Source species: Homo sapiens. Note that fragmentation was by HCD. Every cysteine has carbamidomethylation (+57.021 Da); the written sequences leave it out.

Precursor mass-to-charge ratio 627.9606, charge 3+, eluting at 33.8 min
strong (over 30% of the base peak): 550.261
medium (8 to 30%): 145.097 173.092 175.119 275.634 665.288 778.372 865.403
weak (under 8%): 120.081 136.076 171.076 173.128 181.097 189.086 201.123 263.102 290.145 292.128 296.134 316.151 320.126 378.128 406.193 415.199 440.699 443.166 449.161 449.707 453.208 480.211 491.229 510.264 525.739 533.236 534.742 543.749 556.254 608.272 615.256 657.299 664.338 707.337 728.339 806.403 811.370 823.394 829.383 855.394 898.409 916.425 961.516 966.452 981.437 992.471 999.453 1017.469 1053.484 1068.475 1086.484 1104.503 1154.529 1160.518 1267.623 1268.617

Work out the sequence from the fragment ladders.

The precursor sits at m/z 627.9606 with charge 3+, so the neutral mass is 1880.860 Da.

y ladder, starting at 19.018 for water plus a proton, read from the C-terminus:
y1 175.119: +156.101 = R
y2 290.145: +115.026 = D
y3 453.208: +163.063 = Y
y4 550.261: +97.053 = P
y5 665.288: +115.027 = D
y6 778.372: +113.084 = L/I
y7 865.403: +87.031 = S
y8 966.452: +101.049 = T
y9 1053.484: +87.032 = S
y10 1154.529: +101.045 = T
y11 1267.623: +113.094 = L/I
Between the last y ion and the whole peptide (MH+): 614.24 = a gap that this step does not resolve

b ions read from the N-terminal end; the starting point is a proton (1.007):
b2 173.092: +172.085 = a gap that fits A + T (order open)
b3 320.126: +147.034 = M(+15.99)
b? 615.256: +295.130 = a gap that this step does not resolve
b? 728.339: +113.083 = L/I
b? 829.383: +101.044 = T
b? 916.425: +87.042 = S
b? 1017.469: +101.044 = T
b? 1104.503: +87.034 = S

These singly charged ions give only part of the sequence: [172.085]M(ox)[295.130]LTSTSLDPYDR. Read L as L or I.

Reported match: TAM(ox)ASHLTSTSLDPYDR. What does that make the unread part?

The gap of 172.085 is TA, calculated 172.085.
The gap of 295.130 is ASH, calculated 295.128.
Calculated mass 1880.857 Da; observed 1880.860 Da.

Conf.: almost certain, 99%
Annotated peaks:
175.119 y1
290.145 y2
453.208 y3
550.261 y4
275.634 y4^2+
665.288 y5
778.372 y6
865.403 y7
966.452 y8
1053.484 y9
1154.529 y10
1267.623 y11
855.394 y15^2+
173.092 b2
320.126 b3
615.256 b6
728.339 b7
829.383 b8
415.199 b8^2+
916.425 b9
1017.469 b10
1104.503 b11
533.236 y4-17
823.394 y15-64^2+
664.338 b7-64
811.370 b8-18
406.193 b8-18^2+
898.409 b9-18
449.707 b9-18^2+
999.453 b10-18
1086.484 b11-18
543.749 b11-18^2+
1268.617 b13-64
145.097 a2
292.128 a3
171.076 internal TS-18
173.128 internal SL-28
189.086 internal TS
201.123 internal SL
296.134 internal ASH
316.151 internal SLD
136.076 immonium Y